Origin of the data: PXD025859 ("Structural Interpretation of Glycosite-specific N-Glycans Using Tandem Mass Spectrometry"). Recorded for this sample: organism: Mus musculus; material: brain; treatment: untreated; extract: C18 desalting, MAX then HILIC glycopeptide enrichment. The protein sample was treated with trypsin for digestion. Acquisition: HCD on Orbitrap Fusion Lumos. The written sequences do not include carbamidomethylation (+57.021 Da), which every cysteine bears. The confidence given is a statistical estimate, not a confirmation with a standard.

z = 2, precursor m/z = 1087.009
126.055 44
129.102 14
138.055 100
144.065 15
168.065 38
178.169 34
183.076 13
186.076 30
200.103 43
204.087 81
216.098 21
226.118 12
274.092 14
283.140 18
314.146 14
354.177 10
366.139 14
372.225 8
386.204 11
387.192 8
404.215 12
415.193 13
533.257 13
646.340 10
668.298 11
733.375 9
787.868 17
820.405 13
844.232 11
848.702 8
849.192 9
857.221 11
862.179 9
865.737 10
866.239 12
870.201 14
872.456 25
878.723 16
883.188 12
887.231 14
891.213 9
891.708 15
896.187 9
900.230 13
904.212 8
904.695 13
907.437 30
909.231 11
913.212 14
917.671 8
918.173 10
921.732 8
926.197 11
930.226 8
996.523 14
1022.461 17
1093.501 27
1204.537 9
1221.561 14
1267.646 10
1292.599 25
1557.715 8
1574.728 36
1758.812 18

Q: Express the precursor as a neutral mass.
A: The value is 2172.003 Da, the product of (m/z − 1.00728) and 2.

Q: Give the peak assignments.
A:
m/z 129.10: y1-H2O+
m/z 183.08: b2-NH3+
m/z 200.10: b2+
m/z 283.14: internal-PGQ
m/z 314.15: b3+
m/z 354.18: internal-PGQA
m/z 386.20: y3-H2O+
m/z 404.22: y3+
m/z 415.19: b4+
m/z 533.26: y4+
m/z 646.34: y5+
m/z 733.38: y6+
m/z 787.87: y15++
m/z 820.41: y7+
m/z 907.44: y8+
m/z 1022.46: y9+
m/z 1093.50: y10+
m/z 1204.54: y11-NH3+
m/z 1221.56: y11+
m/z 1292.60: y12+
m/z 1557.72: y15-NH3+
m/z 1574.73: y15+
m/z 1758.81: y17+

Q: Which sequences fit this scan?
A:
1) AQNTPSPGQAQADSSSLEQEK (0.99)

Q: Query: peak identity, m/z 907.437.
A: m/z 907.437 is assigned as y8+, that is, the last 8 residues (SSSLEQEK), charge 1+.